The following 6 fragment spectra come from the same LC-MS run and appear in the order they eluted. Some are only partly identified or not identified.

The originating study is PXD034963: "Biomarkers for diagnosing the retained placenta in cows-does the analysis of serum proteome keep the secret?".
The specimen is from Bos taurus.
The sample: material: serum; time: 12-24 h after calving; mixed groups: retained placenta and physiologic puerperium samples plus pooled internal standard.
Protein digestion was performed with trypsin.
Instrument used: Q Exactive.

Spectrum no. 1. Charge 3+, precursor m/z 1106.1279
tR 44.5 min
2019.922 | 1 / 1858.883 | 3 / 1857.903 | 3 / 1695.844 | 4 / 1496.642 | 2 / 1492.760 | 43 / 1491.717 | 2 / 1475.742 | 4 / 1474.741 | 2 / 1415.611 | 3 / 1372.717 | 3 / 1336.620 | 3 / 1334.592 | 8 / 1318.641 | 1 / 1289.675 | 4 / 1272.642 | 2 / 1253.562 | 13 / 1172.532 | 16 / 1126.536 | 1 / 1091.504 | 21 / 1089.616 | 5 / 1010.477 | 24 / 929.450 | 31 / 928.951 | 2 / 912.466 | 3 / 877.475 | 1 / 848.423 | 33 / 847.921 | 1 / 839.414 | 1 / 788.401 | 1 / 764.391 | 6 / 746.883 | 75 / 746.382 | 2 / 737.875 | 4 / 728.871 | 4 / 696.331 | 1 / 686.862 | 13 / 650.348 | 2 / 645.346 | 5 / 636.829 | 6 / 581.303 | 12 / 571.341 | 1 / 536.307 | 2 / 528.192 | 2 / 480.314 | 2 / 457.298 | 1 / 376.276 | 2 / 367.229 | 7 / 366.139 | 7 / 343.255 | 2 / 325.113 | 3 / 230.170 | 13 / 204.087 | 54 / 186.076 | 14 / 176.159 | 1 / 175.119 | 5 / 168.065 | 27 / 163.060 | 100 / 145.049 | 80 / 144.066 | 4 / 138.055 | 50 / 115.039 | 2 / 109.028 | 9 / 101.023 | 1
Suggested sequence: [TMT6plex]-HLN[Glycan:HexNAc2Hex10]DTFSAR
Chance of being right: 90%
Precursor mass error: +0.7 ppm
Precursor neutral mass: 3315.362 Da
Fragment matches: {"138.055": "oxonium HexNAc fragment", "144.066": "oxonium HexNAc fragment", "168.065": "oxonium HexNAc-2H2O", "175.119": "y_1", "186.076": "oxonium HexNAc-H2O", "204.087": "oxonium HexNAc", "230.170": "whole tag", "366.139": "oxonium HexHexNAc", "367.229": "b_1", "480.314": "b_2", "528.192": "oxonium Hex2HexNAc", "581.303": "y_5", "645.346": "Y0^2+", "696.331": "y_6", "746.883": "Y1^2+", "848.423": "Y2^2+", "929.450": "Y3^2+", "1010.477": "Y4^2+", "1091.504": "Y5^2+", "1289.675": "Y0", "1492.760": "Y1", "1695.844": "Y2", "1857.903": "Y3"}

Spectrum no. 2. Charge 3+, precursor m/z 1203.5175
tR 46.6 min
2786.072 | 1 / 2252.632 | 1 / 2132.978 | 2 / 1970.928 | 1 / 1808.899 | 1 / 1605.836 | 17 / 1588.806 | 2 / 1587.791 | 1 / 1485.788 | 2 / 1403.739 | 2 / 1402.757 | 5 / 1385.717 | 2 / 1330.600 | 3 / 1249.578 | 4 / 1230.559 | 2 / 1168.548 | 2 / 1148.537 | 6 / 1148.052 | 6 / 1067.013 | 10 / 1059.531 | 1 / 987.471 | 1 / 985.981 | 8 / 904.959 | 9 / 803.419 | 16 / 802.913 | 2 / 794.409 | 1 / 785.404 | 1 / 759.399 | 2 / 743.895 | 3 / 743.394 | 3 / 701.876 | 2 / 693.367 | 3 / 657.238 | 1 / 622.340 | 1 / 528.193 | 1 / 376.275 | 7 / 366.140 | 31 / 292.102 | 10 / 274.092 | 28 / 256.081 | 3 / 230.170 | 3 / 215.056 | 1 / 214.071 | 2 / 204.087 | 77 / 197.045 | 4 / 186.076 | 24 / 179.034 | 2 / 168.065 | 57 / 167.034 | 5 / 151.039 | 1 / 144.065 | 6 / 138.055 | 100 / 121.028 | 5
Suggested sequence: [TMT6plex]-N[Glycan:HexNAc4Hex5NeuAc2]ATQHMDK[TMT6plex] with an M+1 precursor
Chance of being right: 90%
Precursor neutral mass: 3607.531 Da (M+1 peak)
Fragment matches: {"138.055": "oxonium HexNAc fragment", "144.065": "oxonium HexNAc fragment", "168.065": "oxonium HexNAc-2H2O", "186.076": "oxonium HexNAc-H2O", "204.087": "oxonium HexNAc", "230.170": "whole tag", "274.092": "oxonium NeuAc-H2O", "292.102": "oxonium NeuAc", "366.140": "oxonium HexHexNAc", "376.275": "y_1", "528.193": "oxonium Hex2HexNAc", "622.340": "y_3", "657.238": "oxonium HexHexNAcNeuAc", "701.876": "Y0^2+", "759.399": "y_4", "803.419": "Y1^2+", "904.959": "Y2^2+", "985.981": "Y3^2+", "1059.531": "y_7", "1067.013": "Y4^2+", "1148.052": "Y5^2+", "1402.757": "Y0", "1605.836": "Y1", "1808.899": "Y2", "1970.928": "Y3", "2132.978": "Y4"}

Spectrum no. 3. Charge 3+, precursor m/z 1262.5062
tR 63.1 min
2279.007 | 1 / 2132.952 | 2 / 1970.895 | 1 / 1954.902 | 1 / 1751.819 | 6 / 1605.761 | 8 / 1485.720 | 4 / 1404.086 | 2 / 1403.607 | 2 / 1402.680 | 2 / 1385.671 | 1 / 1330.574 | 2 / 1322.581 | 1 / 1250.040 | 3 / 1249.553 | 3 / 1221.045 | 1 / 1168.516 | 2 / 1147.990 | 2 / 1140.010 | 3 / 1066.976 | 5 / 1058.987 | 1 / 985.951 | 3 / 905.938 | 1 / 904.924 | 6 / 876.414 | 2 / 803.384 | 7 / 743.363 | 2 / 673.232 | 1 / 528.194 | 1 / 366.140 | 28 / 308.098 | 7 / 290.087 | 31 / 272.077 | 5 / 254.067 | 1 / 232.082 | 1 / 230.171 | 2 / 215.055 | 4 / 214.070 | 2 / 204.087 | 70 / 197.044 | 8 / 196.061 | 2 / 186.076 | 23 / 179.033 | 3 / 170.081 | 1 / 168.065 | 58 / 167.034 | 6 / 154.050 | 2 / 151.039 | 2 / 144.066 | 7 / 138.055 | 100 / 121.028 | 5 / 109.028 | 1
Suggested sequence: no confident match
Precursor neutral mass: 3784.497 Da

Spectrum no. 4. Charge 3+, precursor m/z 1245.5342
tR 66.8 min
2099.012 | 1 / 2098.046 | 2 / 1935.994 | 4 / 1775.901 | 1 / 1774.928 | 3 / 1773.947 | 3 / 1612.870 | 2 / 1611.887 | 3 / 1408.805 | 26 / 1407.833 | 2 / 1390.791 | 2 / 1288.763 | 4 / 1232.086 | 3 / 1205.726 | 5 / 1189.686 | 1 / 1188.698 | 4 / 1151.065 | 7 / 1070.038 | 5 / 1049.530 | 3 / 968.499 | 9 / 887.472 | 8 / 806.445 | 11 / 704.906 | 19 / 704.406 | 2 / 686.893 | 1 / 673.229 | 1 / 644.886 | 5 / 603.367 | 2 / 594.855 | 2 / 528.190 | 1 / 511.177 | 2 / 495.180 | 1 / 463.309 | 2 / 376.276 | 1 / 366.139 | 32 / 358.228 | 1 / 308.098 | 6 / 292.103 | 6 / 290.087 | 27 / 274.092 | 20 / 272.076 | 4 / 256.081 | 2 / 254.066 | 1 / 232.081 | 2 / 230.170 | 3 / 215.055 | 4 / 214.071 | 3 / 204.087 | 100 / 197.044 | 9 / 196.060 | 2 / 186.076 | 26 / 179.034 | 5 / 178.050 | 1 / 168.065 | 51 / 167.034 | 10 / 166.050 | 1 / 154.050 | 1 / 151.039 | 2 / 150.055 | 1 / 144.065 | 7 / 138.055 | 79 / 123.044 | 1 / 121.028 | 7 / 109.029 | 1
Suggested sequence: [TMT6plex]-QN[Glycan:HexNAc4Hex5NeuAc1NeuGc2]GTLSK[TMT6plex] with an M+1 precursor
Chance of being right: 90%
Precursor neutral mass: 3733.581 Da (M+1 peak)
Fragment matches: {"138.055": "oxonium HexNAc fragment", "144.065": "oxonium HexNAc fragment", "168.065": "oxonium HexNAc-2H2O", "186.076": "oxonium HexNAc-H2O", "204.087": "oxonium HexNAc", "230.170": "whole tag", "274.092": "oxonium NeuAc-H2O", "290.087": "oxonium NeuGc-H2O", "292.103": "oxonium NeuAc", "308.098": "oxonium NeuGc", "358.228": "b_1", "366.139": "oxonium HexHexNAc", "376.276": "y_1", "463.309": "y_2", "528.190": "oxonium Hex2HexNAc", "603.367": "Y0^2+", "704.906": "Y1^2+", "806.445": "Y2^2+", "887.472": "Y3^2+", "968.499": "Y4^2+", "1049.530": "Y5^2+", "1205.726": "Y0", "1408.805": "Y1", "1611.887": "Y2", "1773.947": "Y3", "1935.994": "Y4", "2098.046": "Y5"}

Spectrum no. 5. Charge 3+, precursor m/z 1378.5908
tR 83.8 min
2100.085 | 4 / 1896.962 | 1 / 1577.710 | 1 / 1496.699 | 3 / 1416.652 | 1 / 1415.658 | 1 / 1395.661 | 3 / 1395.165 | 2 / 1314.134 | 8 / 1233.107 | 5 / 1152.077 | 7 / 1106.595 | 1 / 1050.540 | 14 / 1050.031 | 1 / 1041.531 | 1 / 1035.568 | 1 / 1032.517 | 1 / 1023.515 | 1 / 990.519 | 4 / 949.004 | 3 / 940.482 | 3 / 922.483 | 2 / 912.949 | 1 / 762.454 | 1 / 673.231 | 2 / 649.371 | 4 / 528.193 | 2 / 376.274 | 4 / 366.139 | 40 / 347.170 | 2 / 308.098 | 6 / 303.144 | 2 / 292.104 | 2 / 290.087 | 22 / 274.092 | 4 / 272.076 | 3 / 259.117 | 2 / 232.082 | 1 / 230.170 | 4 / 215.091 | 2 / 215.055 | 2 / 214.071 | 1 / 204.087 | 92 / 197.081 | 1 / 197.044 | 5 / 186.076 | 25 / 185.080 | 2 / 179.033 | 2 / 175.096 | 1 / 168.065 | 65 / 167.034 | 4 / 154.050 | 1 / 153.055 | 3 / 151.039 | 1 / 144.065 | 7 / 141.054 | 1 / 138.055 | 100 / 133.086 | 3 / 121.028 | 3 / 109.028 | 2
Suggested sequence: [TMT6plex]-NSSLC[Carbamidomethyl]ALC[Carbamidomethyl]IGSEK[TMT6plex] plus an N-glycan near 2237 Da; its composition is open
Chance of being right: 90%
Precursor neutral mass: 4132.751 Da
Fragment matches: {"138.055": "oxonium HexNAc fragment", "144.065": "oxonium HexNAc fragment", "168.065": "oxonium HexNAc-2H2O", "186.076": "oxonium HexNAc-H2O", "204.087": "oxonium HexNAc", "230.170": "whole tag", "290.087": "oxonium NeuGc-H2O", "308.098": "oxonium NeuGc", "366.139": "oxonium HexHexNAc", "376.274": "y_1", "528.193": "oxonium Hex2HexNAc", "649.371": "y_4", "762.454": "y_5", "922.483": "y_6", "949.004": "Y0^2+", "1035.568": "y_7", "1050.540": "Y1^2+", "1106.595": "y_8", "1152.077": "Y2^2+", "1233.107": "Y3^2+", "1314.134": "Y4^2+", "1395.165": "Y5^2+", "1395.661": "Y5^2+ iso1"}

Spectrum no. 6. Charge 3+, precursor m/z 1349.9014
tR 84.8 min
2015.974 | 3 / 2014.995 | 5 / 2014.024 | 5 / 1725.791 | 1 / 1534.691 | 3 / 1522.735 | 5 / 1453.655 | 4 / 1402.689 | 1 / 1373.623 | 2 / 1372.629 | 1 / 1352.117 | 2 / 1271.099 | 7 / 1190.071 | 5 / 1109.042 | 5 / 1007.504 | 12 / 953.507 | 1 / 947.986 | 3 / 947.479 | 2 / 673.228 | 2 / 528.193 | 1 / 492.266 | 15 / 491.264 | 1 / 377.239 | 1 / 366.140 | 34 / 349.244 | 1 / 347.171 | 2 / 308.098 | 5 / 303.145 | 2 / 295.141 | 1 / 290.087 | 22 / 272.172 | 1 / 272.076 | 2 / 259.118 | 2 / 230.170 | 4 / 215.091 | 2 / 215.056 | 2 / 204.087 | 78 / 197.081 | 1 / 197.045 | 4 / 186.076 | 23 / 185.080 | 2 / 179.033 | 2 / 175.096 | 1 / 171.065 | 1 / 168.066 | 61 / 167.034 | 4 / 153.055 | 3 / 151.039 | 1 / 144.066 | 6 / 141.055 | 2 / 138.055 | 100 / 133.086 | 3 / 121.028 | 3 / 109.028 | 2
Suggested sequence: [TMT6plex]-FDPVTGEVN[Glycan:HexNAc4Hex5NeuGc2]STYPR
Chance of being right: 90%
Precursor mass error: +2.5 ppm
Precursor neutral mass: 4046.682 Da
Fragment matches: {"138.055": "oxonium HexNAc fragment", "144.066": "oxonium HexNAc fragment", "168.066": "oxonium HexNAc-2H2O", "186.076": "oxonium HexNAc-H2O", "204.087": "oxonium HexNAc", "230.170": "whole tag", "272.172": "y_2", "290.087": "oxonium NeuGc-H2O", "308.098": "oxonium NeuGc", "349.244": "a_1", "366.140": "oxonium HexHexNAc", "377.239": "b_1", "492.266": "b_2", "528.193": "oxonium Hex2HexNAc", "1007.504": "Y1^2+", "1109.042": "Y2^2+", "1190.071": "Y3^2+", "1271.099": "Y4^2+", "1352.117": "Y5^2+", "1522.735": "b_12-17", "2014.024": "Y1"}